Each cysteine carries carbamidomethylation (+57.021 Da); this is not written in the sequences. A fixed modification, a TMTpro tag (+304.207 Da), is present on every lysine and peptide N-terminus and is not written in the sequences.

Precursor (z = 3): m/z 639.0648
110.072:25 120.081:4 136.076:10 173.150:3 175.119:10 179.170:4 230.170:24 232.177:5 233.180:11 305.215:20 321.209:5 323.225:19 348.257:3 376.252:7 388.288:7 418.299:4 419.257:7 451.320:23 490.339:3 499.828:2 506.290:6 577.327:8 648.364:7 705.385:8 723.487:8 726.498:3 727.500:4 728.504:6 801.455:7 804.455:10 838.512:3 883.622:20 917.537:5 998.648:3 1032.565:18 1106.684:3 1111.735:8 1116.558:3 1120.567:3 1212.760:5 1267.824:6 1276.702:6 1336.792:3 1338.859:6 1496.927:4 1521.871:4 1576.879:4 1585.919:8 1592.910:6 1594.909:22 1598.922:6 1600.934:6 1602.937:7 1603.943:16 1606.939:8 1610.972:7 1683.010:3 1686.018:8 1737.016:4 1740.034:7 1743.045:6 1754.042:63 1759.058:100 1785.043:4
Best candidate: NSAAGVLDKK
Match confidence: 0.99
Competing matches: none found
Molecular formula: C66[13C]21H150N16[15N]6O24 | Precursor mass error: +0.3 ppm | Share of listed intensity explained: 25% | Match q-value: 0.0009 | Organism: Python bivittatus | Specificity: one end was not made by the enzyme | Order taken from the database: none
Annotated peaks: whole tag at 305.215, b1 at 419.257, y1 at 451.320, y3++ at 499.828, b2 at 506.290, b3 at 577.327, b4 at 648.364, b5 at 705.385, b6 at 804.455, y2 at 883.622, b7 at 917.537, y3 at 998.648, b8 at 1032.565, y4 at 1111.735, y6 at 1267.824, y7 at 1338.859, y9 at 1496.927

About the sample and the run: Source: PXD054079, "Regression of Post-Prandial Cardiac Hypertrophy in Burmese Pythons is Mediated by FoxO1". Sample source (organism): Python bivittatus. Digestion of the proteins employed trypsin. The peptides were measured on Q Exactive HF-X. Processing: isotope clusters collapsed and converted to charge 1; other peaks left as measured.